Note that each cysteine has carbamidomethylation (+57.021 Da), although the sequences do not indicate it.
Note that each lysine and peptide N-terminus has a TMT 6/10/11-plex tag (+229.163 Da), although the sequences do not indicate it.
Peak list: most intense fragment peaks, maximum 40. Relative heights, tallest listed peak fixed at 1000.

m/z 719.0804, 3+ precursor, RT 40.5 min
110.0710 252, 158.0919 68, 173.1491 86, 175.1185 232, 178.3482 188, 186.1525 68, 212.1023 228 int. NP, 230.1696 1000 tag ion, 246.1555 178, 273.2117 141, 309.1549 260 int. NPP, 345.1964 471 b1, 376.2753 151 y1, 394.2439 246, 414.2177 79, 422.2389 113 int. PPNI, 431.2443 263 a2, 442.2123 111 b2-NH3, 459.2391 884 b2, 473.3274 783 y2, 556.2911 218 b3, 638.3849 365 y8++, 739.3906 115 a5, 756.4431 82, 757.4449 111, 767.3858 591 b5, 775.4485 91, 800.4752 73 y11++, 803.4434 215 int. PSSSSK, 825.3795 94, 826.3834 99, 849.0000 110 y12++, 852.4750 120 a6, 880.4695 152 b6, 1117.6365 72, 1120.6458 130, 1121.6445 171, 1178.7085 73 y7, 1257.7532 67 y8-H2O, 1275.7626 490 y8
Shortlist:
- DNPPNIPSSSSKPK, probability 99%
PTMs: only the fixed ones; Monoisotopic mass: 2154.2253 Da; Precursor mass error: -2.8 ppm; Explained intensity: 74%; From protein: Mitochondrial inner membrane protein OXA1L (OXA1L, Q15070); Protein positions: 412-425; Species: Homo sapiens; Precursor neutral mass: 2154.219 Da

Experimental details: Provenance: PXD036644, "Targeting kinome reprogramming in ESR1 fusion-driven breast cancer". Organisms in this study: Homo sapiens and Mus musculus. Conditions of this sample: material: patient-derived xenograft tumor; clinical group: ER-positive breast cancer; fraction: 04. Peptides were produced with trypsin as the protease. For these measurements the instrument was LTQ Orbitrap and fragmentation was done by HCD.